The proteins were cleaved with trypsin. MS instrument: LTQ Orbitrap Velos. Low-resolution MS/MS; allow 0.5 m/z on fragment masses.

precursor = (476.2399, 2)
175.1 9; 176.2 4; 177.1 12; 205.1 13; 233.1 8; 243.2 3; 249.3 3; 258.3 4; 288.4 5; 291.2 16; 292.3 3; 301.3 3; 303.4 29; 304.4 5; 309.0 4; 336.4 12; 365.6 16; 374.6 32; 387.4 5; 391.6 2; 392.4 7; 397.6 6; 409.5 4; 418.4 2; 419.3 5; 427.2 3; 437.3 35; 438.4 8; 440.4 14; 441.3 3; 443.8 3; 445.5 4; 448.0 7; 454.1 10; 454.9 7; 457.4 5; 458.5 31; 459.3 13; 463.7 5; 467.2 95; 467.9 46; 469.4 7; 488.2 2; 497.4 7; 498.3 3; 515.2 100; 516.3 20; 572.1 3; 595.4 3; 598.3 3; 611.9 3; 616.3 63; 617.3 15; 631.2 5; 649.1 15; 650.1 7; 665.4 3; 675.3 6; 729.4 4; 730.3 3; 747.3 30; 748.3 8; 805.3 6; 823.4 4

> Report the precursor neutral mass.
950.465 Da, from (m/z − 1.00728) × 2.

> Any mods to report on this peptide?
Modifications to report: none.

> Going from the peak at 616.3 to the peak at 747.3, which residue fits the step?
A gap of 131.0 fits methionine (M), residue mass 131.0.

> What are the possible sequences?
GFMTPDRK [0.99]

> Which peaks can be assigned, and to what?
a2 177.1 | b2 205.1 | y6(2+) 374.6 | b4 437.3 | b4 isotope 438.4 | p-18(2+) 467.2 | y4 515.2 | y4 isotope 516.3 | y5-18 598.3 | y5 616.3 | y5 isotope 617.3 | b6-18 631.2 | b6 649.1 | b6 isotope 650.1 | y6-18 729.4 | y6 747.3 | y6 isotope 748.3 | b7 805.3